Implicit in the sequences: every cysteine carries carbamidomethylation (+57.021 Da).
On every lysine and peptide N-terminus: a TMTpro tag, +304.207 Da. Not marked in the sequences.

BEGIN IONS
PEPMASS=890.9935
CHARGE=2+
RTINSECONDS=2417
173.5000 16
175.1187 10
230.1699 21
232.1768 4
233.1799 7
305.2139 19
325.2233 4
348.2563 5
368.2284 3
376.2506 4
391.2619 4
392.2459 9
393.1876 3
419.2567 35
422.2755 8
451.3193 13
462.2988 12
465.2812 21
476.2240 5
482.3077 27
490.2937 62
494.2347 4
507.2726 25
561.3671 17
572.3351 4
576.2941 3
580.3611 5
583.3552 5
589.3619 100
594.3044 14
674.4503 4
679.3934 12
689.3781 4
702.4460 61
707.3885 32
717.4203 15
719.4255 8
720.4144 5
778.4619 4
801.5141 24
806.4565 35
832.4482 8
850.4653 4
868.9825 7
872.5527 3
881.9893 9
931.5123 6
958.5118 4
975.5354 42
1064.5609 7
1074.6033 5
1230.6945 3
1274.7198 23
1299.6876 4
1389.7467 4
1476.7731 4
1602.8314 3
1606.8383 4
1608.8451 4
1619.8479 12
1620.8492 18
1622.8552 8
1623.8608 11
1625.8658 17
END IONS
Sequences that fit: {"SDSLVPGTHTPPIR": 0.99}
Modifications: only the fixed ones
Monoisotopic mass: 1779.9804 Da
Error: -4.5 ppm
Intensity explained: 37%
Bond coverage: 9 of 13
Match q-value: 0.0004
Source protein: Phosphatase and actin regulator 1 (Phactr1, P62024)
Position in protein: 95-108
Order taken from the database: P6-T8, P11-I13
Ions assigned:
ion	m/z
y1	175.12
y4	482.31
y5	583.36
y6	720.41
y9	975.54
y10	1074.60
y12	1274.72
y13	1389.75
b1	392.25
b2	507.27
b3	594.30
b4	707.39
b5	806.46
b10	1299.69
y3-NH3	368.23
y4-NH3	465.28
y9-NH3	958.51
b3-H2O	576.29
b4-H2O	689.38
a4	679.39
a5	778.46
precursor-H2O 2+	881.99
internal PGTH	393.19
internal PGTHT	494.23
cleaved tag	305.21

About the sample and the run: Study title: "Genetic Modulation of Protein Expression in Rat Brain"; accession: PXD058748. This one is from Rattus norvegicus. Experimental condition: material: whole brain. The sample was digested using trypsin. Tandem mass spectra were obtained on Orbitrap Fusion by means of HCD fragmentation.